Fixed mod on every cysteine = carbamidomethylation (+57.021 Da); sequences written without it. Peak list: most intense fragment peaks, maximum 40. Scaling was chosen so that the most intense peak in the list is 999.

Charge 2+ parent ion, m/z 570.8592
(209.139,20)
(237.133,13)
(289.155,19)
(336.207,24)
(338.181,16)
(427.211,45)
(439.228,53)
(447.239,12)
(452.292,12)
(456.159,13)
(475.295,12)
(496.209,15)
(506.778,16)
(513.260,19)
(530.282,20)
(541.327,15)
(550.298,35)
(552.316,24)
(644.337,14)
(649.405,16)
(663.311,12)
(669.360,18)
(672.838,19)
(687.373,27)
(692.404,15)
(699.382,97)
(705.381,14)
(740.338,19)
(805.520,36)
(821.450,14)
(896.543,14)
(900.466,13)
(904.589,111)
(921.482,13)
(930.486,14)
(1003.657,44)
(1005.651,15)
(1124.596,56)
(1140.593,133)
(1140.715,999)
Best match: HVVVK(+86.04)FVVK 35%; or none of these 65%
Precursor neutral mass: 1139.704 Da
Peak labels:
209.139	a2
237.133	b2
336.207	b3
475.295	y4-NH3
649.405	b5
805.520	y6
904.589	y7
1003.657	y8
1140.715	precursor

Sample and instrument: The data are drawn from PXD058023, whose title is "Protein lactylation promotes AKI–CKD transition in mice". Organism: Mus musculus. The proteins had been digested by trypsin. Tandem mass spectra were obtained on timsTOF Pro. Fragments with a clear isotope pattern were recalculated as singly charged ions.